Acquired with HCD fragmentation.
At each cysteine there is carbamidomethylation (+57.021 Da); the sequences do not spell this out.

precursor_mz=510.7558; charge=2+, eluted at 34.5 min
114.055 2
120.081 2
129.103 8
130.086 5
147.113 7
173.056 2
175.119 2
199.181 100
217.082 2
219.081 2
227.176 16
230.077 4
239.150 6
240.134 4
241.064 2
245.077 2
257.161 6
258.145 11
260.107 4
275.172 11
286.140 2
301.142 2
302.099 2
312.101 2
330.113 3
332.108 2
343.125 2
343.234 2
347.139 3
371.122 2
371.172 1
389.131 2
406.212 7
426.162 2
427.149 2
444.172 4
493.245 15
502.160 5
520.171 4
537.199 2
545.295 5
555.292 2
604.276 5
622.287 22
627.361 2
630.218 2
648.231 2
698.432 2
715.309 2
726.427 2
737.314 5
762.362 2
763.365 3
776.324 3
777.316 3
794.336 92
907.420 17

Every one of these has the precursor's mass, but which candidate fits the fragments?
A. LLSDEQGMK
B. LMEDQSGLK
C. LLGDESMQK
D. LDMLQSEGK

Final answer: C, LLGDESMQK.

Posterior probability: 99%
Assignments: 129.103 is y1-H2O | 130.086 is y1-NH3 | 147.113 is y1 | 173.056 is internal-GD | 199.181 is a2 | 217.082 is internal-ES | 219.081 is internal-SM | 227.176 is b2 | 245.077 is internal-DE | 257.161 is y2-H2O | 258.145 is y2-NH3 | 260.107 is internal-MQ | 275.172 is y2 | 286.140 is internal-LGD | 302.099 is internal-GDE | 332.108 is internal-DES | 347.139 is internal-SMQ | 389.131 is internal-GDES | 406.212 is y3 | 493.245 is y4 | 604.276 is y5-H2O | 622.287 is y5 | 737.314 is y6 | 776.324 is y7-H2O | 777.316 is y7-NH3 | 794.336 is y7 | 907.420 is y8